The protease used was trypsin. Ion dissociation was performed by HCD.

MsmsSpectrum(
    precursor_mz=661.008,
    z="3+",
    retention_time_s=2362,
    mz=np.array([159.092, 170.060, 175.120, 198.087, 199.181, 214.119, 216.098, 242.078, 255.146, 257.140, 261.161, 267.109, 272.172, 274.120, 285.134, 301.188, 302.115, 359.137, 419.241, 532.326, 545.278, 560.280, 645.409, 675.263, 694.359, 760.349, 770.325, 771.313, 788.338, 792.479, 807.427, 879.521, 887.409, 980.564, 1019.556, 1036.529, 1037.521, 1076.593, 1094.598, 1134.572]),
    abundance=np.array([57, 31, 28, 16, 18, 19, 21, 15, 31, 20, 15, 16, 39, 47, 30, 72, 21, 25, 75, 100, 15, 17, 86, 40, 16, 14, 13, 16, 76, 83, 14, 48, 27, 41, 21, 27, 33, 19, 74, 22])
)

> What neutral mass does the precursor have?
From (m/z − 1.00728) × 3 we get 1980.002 Da.

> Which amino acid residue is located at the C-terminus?
Arginine, written R.

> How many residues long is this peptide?
17 residues long.

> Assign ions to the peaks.
175.12	y1
272.17	y2
419.24	y3
532.33	y4
645.41	y5
792.48	y6
879.52	y7
980.56	y8
1094.60	y9
675.26	b6
788.34	b7
887.41	b8
255.15	y2-17
1076.59	y9-18
770.33	b7-18
771.31	b7-17
760.35	a7
198.09	int. NT-18
214.12	int. VN
216.10	int. NT
261.16	int. FL

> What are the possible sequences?
DDDKSNIVNTSFLLFPR
Reliability: firm, 99%

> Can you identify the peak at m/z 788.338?
Ion b7 is the peak at m/z 788.338: the first 7 residues (DDDKSNI), charge 1+.

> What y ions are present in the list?
y1, y2, y3, y4, y5, y6, y7, y8 and y9.